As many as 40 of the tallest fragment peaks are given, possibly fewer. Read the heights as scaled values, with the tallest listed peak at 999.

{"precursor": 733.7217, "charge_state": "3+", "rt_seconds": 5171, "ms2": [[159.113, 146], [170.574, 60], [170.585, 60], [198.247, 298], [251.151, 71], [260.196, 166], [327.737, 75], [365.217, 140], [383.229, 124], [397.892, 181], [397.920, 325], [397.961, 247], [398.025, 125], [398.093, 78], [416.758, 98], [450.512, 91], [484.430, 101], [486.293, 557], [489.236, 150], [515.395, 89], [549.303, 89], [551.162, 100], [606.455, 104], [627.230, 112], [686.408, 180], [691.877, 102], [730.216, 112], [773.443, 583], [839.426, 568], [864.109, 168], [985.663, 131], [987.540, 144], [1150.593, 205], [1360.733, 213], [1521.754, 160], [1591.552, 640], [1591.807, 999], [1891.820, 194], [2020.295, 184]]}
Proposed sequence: (pyro)-QLSVGGSNLPLYDVSSLPEIK
Posterior probability: 0.90
Mods: cyclisation to pyroglutamate on the N-terminus | Elemental formula: C99H159N23O33 | Monoisotopic mass: 2198.1471 Da | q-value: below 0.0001
Marked peaks: 260.20 y2, 486.29 y4, 489.24 int. PLYD, 686.41 y6, 773.44 y7, 839.43 b9, 987.54 y9, 1150.59 y10, 1360.73 y12

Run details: Sample origin: Schistosoma mansoni. Experimental condition: material: esophageal fragment of adult worm; time: adult, 45 days after mouse infection. Protease used: trypsin. Run on Q Exactive HF.